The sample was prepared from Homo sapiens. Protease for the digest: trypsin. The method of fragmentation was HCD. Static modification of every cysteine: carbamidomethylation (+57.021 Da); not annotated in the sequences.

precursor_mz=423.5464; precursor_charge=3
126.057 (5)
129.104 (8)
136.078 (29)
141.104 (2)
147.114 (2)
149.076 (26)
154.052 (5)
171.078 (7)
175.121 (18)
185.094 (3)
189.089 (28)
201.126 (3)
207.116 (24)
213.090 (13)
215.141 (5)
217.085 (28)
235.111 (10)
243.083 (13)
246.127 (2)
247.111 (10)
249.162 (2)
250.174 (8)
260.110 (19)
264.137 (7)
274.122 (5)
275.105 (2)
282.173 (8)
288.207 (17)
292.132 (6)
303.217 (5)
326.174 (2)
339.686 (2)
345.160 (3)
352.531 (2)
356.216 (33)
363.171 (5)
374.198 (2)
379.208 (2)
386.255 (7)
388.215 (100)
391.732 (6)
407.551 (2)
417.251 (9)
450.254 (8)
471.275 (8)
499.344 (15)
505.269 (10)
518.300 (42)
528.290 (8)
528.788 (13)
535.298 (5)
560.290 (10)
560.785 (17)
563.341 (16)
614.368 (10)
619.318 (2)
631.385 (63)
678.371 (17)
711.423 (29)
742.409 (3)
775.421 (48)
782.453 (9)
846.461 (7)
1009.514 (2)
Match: MQYAPDLM[Oxidation]KR
Assignment confidence: firm, 99%
Alternatives: none
Elemental formula: C54H89N15O16S2; Monoisotopic mass: 1267.6053 Da; Bond coverage: 8 of 9; Taxon: Homo sapiens; Precursor neutral mass: 1267.617 Da; Order not fixed by the main ion series: M1-Q2
Ion assignments:
126.057 (5) (unknown)
129.104 (8) (unknown)
136.078 (29) (imm Y)
141.104 (2) (unknown)
147.114 (2) (unknown)
149.076 (26) (unknown)
154.052 (5) (unknown)
171.078 (7) (unknown)
175.121 (18) (y1)
185.094 (3) (unknown)
189.089 (28) (unknown)
201.126 (3) (unknown)
207.116 (24) (unknown)
213.090 (13) (unknown)
215.141 (5) (unknown)
217.085 (28) (unknown)
235.111 (10) (unknown)
243.083 (13) (b2-NH3)
246.127 (2) (unknown)
247.111 (10) (unknown)
249.162 (2) (unknown)
250.174 (8) (y4-CH4SO++)
260.110 (19) (b2)
264.137 (7) (unknown)
274.122 (5) (unknown)
275.105 (2) (unknown)
282.173 (8) (y4++)
288.207 (17) (unknown)
292.132 (6) (unknown)
303.217 (5) (y2)
326.174 (2) (int(PDL))
339.686 (2) (y5++)
345.160 (3) (unknown)
352.531 (2) (unknown)
356.216 (33) (y6-CH4SO++)
363.171 (5) (int(QYA))
374.198 (2) (unknown)
379.208 (2) (y6-H2O++)
386.255 (7) (y3-CH4SO)
388.215 (100) (y6++)
391.732 (6) (unknown)
407.551 (2) (unknown)
417.251 (9) (unknown)
450.254 (8) (y3)
471.275 (8) (unknown)
499.344 (15) (y4-CH4SO)
505.269 (10) (y8++)
518.300 (42) (unknown)
528.290 (8) (unknown)
528.788 (13) (unknown)
535.298 (5) (unknown)
560.290 (10) (y9-H2O++)
560.785 (17) (y9-NH3++)
563.341 (16) (y4)
614.368 (10) (y5-CH4SO)
619.318 (2) (unknown)
631.385 (63) (unknown)
678.371 (17) (y5)
711.423 (29) (y6-CH4SO)
742.409 (3) (unknown)
775.421 (48) (y6)
782.453 (9) (unknown)
846.461 (7) (y7)
1009.514 (2) (y8)